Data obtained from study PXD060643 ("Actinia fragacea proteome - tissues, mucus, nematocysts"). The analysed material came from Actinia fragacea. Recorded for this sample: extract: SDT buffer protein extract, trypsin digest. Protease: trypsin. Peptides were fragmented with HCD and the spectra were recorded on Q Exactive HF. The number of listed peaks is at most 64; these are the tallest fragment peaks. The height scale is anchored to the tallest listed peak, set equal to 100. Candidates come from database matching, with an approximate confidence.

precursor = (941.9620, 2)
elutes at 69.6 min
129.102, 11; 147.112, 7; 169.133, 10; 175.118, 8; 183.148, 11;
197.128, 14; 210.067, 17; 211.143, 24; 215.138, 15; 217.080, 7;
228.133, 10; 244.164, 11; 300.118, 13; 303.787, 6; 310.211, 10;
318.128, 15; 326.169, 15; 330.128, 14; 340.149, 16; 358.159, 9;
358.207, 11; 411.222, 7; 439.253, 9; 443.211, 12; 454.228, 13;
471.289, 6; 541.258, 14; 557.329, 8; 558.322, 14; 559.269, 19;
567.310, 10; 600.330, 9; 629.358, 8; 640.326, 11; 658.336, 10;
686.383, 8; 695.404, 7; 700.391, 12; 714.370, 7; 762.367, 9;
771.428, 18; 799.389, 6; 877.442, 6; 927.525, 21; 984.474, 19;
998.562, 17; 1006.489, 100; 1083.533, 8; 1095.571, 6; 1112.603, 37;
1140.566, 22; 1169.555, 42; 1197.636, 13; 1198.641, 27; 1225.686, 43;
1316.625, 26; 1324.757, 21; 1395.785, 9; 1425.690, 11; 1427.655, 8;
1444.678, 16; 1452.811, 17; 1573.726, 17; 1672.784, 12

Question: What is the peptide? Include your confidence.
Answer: LPVEQFYPFGSLTNDR (prob. 90%)

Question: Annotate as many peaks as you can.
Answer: {"y9": 1006.489, "y10": 1169.555, "y11": 1316.625, "b2": 211.143, "y13": 1573.726, "y12": 1444.678, "int. PVE": 326.169, "int. PVEQ": 454.228, "y14": 1672.784, "a2": 183.148, "b5": 567.310, "b3": 310.211, "b4": 439.253, "y7": 762.367, "y1": 175.118, "y12-NH3": 1427.655, "b7": 877.442}

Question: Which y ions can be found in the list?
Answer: y1, y7, y9, y10, y11, y12, y13 and y14.